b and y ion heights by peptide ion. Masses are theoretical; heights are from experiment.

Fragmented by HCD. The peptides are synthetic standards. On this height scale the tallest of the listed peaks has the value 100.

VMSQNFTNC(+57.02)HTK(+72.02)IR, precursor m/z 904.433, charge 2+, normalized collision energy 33
175.119 100 y1
231.116 56 b2
288.203 37 y2
488.319 45 y3
589.367 87 y4
726.426 57 y5

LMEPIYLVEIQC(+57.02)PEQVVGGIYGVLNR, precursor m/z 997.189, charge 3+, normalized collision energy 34
175.119 13 y1
245.132 14 b2
289.162 7 y2
374.174 7 b3
402.246 16 y3
471.227 4 b4
501.314 3 y4
524.301 1 y10++
558.336 21 y5
584.311 5 b5
721.399 32 y6
747.375 11 b6
750.912 1 y14++
830.927 2 y15++
834.483 7 y7
860.459 10 b7
891.505 25 y8
948.526 100 y9
959.527 8 b8
1047.595 82 y10
1088.570 8 b9
1146.663 27 y11
1201.654 2 b10
1203.628 1 y21++
1274.722 11 y12
1329.712 1 b11
1403.764 3 y13
1489.743 1 b12
1500.817 31 y14
1660.848 7 y15
1788.906 2 y16

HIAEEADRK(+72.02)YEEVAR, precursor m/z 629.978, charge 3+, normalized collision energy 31
175.119 11 y1
246.156 1 y2
251.150 35 b2
322.187 2 b3
345.224 4 y3
383.690 1 y6++
451.230 2 b4
461.723 2 b8++
474.267 3 y4
483.748 1 y7++
561.799 9 y8++
580.273 1 b5
603.310 2 y5
619.312 1 y9++
643.312 1 b10++
651.310 1 b6
654.831 4 y10++
707.833 1 b11++
719.352 7 y11++
766.337 1 b7
766.373 2 y6
772.355 3 b12++
783.873 7 y12++
819.392 100 y13++
821.889 2 b13++
857.408 1 b14++
875.934 33 y14++
922.438 1 b8
966.489 2 y7
1237.617 1 y9
1308.654 1 y10

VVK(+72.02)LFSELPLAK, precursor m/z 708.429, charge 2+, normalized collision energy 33
147.113 20 y1
199.144 16 b2
218.150 22 y2
331.234 5 y3
399.260 65 b3
428.287 100 y4
541.371 15 y5
757.445 25 y7
904.514 55 y8
1017.598 44 y9
1217.714 24 y10